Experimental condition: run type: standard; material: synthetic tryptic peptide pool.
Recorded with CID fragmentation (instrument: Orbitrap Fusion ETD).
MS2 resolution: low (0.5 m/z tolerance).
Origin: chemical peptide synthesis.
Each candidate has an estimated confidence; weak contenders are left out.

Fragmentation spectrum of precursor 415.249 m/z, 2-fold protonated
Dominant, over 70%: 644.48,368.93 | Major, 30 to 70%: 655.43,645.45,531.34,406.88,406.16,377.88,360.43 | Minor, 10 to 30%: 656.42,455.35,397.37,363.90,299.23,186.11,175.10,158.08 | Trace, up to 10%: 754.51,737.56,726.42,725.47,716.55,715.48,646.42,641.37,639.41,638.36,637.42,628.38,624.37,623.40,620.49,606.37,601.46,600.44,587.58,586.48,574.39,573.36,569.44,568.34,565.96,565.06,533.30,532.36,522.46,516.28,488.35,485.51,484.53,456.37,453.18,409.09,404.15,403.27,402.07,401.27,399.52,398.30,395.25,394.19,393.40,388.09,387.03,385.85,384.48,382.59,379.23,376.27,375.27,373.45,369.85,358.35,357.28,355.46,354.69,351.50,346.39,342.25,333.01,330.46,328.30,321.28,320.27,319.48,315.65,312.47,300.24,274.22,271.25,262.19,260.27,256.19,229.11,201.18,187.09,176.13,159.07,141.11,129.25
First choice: NALRLSVG (very high, 99%)
Modifications: none
Monoisotopic mass: 828.4818 Da
Intensity explained: 50%
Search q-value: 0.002
Neutral mass: 828.483 Da
Cleavage: one end was not made by the enzyme
Marked peaks: y6 644.48, b7^2 377.88, b6 655.43, parent-18^2 406.16, y5 531.34, y6 13C 645.45, b2 186.11, y2 175.10, a2 158.08, b6 13C 656.42, b3 299.23, b4 455.35, y4 375.27, y5 13C 532.36, b5 568.34, b6-17 638.36, b6-18 637.42, b4 13C 456.37, y7 715.48, y3 262.19, a3 271.25, y4 13C 376.27, b6-17 13C 639.41